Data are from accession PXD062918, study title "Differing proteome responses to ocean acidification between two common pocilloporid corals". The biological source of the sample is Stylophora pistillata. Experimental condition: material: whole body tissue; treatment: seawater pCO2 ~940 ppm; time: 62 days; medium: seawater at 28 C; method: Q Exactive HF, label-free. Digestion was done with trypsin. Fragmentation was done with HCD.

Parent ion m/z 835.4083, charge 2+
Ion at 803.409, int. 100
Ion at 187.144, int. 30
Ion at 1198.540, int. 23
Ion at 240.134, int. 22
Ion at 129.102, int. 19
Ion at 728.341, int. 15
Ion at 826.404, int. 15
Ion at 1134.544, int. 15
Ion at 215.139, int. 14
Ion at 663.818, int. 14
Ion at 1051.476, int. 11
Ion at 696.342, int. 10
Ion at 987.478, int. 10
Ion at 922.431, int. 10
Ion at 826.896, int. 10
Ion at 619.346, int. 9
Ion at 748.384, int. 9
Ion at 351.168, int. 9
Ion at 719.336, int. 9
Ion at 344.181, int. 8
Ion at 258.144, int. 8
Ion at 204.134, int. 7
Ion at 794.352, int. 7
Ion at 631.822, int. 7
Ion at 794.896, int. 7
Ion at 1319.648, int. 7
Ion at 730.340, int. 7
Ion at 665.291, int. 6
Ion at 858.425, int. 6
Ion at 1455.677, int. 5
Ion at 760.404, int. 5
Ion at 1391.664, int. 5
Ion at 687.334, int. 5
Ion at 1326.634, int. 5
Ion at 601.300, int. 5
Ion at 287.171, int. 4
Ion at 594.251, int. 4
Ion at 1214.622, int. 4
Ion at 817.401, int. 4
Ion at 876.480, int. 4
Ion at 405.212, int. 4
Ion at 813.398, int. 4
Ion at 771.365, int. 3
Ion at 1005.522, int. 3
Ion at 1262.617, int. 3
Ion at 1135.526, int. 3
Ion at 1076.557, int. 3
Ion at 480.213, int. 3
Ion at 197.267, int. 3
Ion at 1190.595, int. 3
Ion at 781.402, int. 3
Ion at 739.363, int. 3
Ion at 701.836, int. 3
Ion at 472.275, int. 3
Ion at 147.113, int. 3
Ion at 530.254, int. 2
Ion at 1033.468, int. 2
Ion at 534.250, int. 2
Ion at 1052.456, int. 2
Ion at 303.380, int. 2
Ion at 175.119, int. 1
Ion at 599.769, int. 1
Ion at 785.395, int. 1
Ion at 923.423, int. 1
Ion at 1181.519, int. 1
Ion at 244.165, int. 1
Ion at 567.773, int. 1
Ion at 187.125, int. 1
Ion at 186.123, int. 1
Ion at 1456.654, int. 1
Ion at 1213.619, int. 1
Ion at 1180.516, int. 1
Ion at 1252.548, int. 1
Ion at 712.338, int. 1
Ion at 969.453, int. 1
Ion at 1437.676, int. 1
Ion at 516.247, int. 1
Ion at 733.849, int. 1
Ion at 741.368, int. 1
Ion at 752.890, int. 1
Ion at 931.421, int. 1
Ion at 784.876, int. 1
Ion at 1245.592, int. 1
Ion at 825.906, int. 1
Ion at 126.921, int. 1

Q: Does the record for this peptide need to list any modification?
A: Yes. Modification list: oxidation on M12.

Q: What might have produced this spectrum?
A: TIEKFEKEANEM[Oxidation]GK (very strong)

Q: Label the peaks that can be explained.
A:
129.102	y1-H2O
147.113	y1
186.123	y2-H2O
187.144	a2
204.134	y2
215.139	b2
240.134	internal EK-H2O
258.144	internal EK
287.171	y3-CH4SO
344.181	b3
351.168	y3
405.212	internal EKF
472.275	b4
480.213	y4
530.254	y5-CH4SO
567.773	y10-CH4SO++
594.251	y5
599.769	y10++
619.346	b5
631.822	y11-CH4SO++
663.818	y11++
665.291	y6
696.342	y12-CH4SO++
719.336	y12-H2O++
728.341	y12++
730.340	y7-CH4SO
733.849	b12++
748.384	b6
784.876	y13++
803.409	p-CH4SO++
826.404	p-H2O++
826.896	p-NH3++
858.425	y8-CH4SO
876.480	b7
922.431	y8
987.478	y9-CH4SO
1005.522	b8
1033.468	y9-H2O
1051.476	y9
1076.557	b9
1134.544	y10-CH4SO
1180.516	y10-H2O
1181.519	y10-NH3
1190.595	b10
1198.540	y10
1319.648	b11
1326.634	y11
1437.676	y12-H2O
1455.677	y12

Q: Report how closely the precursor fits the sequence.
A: The calculated value is m/z 835.4087, and the resulting error is -0.5 ppm.

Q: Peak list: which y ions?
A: y1, y2, y3, y4, y5, y6, y8, y9, y10, y11, y12 and y13.

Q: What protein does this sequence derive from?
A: Elongation factor 1-alpha (eef1a, A0A2B4S5X0), residues 38 to 51.

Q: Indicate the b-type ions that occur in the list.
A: b2, b3, b4, b5, b6, b7, b8, b9, b10, b11 and b12.